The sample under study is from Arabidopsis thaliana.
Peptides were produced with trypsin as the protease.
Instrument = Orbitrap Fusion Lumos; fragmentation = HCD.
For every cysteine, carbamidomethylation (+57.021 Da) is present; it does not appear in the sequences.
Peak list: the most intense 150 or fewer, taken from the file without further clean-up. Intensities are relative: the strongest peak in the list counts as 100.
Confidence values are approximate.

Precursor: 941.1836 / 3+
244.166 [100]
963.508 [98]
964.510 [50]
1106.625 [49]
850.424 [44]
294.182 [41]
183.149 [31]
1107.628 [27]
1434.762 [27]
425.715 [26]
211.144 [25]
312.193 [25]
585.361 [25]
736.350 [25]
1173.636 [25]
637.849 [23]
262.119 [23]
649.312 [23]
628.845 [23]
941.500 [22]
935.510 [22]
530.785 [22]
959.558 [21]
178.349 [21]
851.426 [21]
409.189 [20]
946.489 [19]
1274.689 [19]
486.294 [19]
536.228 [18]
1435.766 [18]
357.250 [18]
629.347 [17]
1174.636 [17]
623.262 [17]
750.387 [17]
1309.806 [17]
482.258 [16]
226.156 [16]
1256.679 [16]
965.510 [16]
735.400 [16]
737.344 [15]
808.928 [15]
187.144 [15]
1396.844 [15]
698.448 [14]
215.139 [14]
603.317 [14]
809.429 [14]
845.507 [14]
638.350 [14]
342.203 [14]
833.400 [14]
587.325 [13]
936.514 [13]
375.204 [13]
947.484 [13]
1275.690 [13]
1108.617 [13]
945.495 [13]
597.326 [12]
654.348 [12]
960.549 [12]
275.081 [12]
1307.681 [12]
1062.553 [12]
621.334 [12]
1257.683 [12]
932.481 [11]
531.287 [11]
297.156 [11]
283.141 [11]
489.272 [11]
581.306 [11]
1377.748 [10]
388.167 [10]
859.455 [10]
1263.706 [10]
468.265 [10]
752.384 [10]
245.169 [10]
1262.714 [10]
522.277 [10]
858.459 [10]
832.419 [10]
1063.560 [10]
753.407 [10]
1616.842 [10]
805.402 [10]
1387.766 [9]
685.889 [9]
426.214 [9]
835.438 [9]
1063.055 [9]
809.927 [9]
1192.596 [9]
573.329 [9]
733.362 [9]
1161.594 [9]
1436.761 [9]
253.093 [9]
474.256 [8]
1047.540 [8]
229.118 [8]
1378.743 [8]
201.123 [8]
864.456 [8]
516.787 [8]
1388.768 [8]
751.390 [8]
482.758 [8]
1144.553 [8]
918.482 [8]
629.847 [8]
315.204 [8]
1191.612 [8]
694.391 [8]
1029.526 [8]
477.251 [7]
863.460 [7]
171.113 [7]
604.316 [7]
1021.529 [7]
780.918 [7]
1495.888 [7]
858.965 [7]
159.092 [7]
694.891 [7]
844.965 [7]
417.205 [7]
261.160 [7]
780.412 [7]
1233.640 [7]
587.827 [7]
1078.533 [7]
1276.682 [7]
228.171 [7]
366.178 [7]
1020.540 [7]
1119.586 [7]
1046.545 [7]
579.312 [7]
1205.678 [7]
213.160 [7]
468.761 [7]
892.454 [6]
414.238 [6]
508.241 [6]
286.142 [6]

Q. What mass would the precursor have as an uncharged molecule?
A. Neutral mass = 3 × (m/z − 1.00728) = 2820.529 Da.

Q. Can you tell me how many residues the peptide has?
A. The peptide has 25 residues.

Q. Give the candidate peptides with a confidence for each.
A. KVSPWHDIPLTLGDGVFNFIVEIPK 99%

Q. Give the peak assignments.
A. y2 at 244.17, y3 at 357.25, y4 at 486.29, y5 at 585.36, y6 at 698.45, y7 at 845.51, y8 at 959.56, y9 at 1106.63, y11 at 1262.71, y12 at 1377.75, y13 at 1434.76, b2 at 228.17, b3 at 315.20, b6 at 735.40, b7 at 850.42, b7^2 at 425.72, b8 at 963.51, b8^2 at 482.26, b9^2 at 530.79, b10 at 1173.64, b10^2 at 587.33, b11 at 1274.69, b11^2 at 637.85, b12 at 1387.77, b12^2 at 694.39, b14^2 at 780.41, b15 at 1616.84, b15^2 at 808.93, b16^2 at 858.46, b19^2 at 1062.55, y2-18 at 226.16, b2-17 at 211.14, b5-17 at 581.31, b7-18 at 832.42, b7-17 at 833.40, b7-17^2 at 417.21, b8-18 at 945.50, b8-17 at 946.49, b9-17^2 at 522.28, b11-18 at 1256.68, b11-18^2 at 628.85, prec-17^3 at 935.51, int. LG at 171.11, int. LT-28 at 187.14, int. DI-28 at 201.12, int. IV at 213.16, int. LT at 215.14, int. DI at 229.12, int. HD at 253.09, int. FI at 261.16, int. FN at 262.12, int. LGD at 286.14, int. PLT-18 at 294.18, int. PLT at 312.19, int. IVE at 342.20, int. HDI at 366.18, int. NFI at 375.20, int. FNF at 409.19, int. FIVE at 489.27, int. PWHD at 536.23, int. PLTLGD at 597.33, int. PWHDI at 649.31, immonium W at 159.09, y2 isotope at 245.17, b7^2 isotope at 426.21, b8^2 isotope at 482.76, b9^2 isotope at 531.29, b10^2 isotope at 587.83, b11-18^2 isotope at 629.35, b11-18^2 2nd isotope at 629.85, b11^2 isotope at 638.35, b12^2 isotope at 694.89, b14^2 isotope at 780.92, b15^2 isotope at 809.43, b15^2 2nd isotope at 809.93, b7 isotope at 851.43, b16^2 isotope at 858.97, b8-17 isotope at 947.48, b8 isotope at 964.51, b8 2nd isotope at 965.51, b19^2 isotope at 1063.06, b19^2 2nd isotope at 1063.56, y9 isotope at 1107.63, b10 isotope at 1174.64, b11-18 isotope at 1257.68, b11 isotope at 1275.69, y12 isotope at 1378.74, b12 isotope at 1388.77, y13 isotope at 1435.77, y13 2nd isotope at 1436.76

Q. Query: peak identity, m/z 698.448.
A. Ion y6 is the peak at m/z 698.448: the last 6 residues (IVEIPK), charge 1+.